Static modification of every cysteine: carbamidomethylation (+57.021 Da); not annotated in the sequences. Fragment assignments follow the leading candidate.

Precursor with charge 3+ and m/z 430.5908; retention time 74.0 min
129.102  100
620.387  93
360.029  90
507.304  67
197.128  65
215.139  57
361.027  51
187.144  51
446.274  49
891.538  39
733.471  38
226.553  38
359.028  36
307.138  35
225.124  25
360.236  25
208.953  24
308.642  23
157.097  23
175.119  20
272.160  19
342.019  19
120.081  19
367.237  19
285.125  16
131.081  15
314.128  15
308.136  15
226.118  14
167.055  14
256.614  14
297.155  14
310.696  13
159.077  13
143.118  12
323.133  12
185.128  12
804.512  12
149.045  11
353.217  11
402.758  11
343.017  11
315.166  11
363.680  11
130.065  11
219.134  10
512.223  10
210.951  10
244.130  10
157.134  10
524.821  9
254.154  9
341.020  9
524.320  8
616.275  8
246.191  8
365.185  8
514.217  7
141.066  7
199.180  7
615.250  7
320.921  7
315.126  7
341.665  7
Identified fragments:
175.119  y1
360.236  y3
507.304  y4
254.154  y4^2
620.387  y5
310.696  y5^2
733.471  y6
367.237  y6^2
804.512  y7
402.758  y7^2
891.538  y8
446.274  y8^2
524.320  y10^2
225.124  b2-18
215.139  a2
272.160  a3
226.118  internal-GVS-18
244.130  internal-GVS
315.166  internal-GVSA
120.081  immonium F
524.821  y10^2+i
Match: ELGVSAILFGKR
Match confidence: 99%
Error: +0.2 ppm | Intensity explained: 39% | Backbone bonds with an ion: 8 of 11 | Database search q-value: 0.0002 | Species: Fervidobacterium changbaicum | Measured neutral mass: 1288.751 Da | Residues the ladder does not order: E1-L2, G3-V4, G10-K11

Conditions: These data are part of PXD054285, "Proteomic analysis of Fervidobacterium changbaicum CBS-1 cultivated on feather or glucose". The sample under study is from Fervidobacterium changbaicum. The sample: strain: CBS-1; genome: CP026721. Proteins were proteolysed with trypsin. Data acquired on Orbitrap Exploris 480.